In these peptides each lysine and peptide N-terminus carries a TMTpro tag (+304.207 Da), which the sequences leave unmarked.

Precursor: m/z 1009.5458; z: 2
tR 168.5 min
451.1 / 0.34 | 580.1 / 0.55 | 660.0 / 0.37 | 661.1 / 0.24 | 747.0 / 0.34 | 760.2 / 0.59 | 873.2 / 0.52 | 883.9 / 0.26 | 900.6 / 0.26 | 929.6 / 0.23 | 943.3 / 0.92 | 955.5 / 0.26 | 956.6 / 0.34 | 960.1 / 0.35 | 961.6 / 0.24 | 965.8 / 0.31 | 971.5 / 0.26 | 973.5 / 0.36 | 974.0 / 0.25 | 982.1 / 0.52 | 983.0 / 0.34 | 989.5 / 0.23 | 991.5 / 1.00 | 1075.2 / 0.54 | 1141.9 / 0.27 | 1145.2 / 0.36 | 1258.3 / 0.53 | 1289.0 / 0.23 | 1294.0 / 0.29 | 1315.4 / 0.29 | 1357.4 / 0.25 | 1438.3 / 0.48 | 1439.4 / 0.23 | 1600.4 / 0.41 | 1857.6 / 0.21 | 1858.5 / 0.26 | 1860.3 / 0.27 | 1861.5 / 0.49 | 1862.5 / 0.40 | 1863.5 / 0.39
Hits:
* LNEVLSDTFDEK (99%)
PTMs: only the fixed ones
Elemental formula: C77[13C]14H146N16[15N]4O30
Monoisotopic mass: 2017.0865 Da
Precursor mass error: -4.7 ppm
Explained intensity: 41%
Backbone bonds with an ion: 8 of 11
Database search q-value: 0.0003
Observed mass: 2017.077 Da
Order not shown by the fragments: N2-E3, T8-D10
Labelled peaks: y5 at 943.3; b4 at 760.2; y2 at 580.1; b7 at 1075.2; y8 at 1258.3; b5 at 873.2; b10 at 1438.3; y11 at 1600.4; y7 at 1145.2; b6 at 960.1; y1 at 451.1; y9 at 1357.4; b10 isotope at 1439.4

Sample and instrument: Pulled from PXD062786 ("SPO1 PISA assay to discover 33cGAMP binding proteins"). The specimen is from Bacillus phage SPO1. Experimental condition: material: phage-infected cell lysate; extract: soluble protein after heat treatment (PISA); multiplexed conditions: buffer control, 3′3′-cGAMP 200 µM, 3′3′-cGG 200 µM; heat gradient 48–58 °C. Proteolysis was carried out with trypsin. Measured on Orbitrap Eclipse (CID). Fragment masses are of low resolution, good to about 0.5 m/z.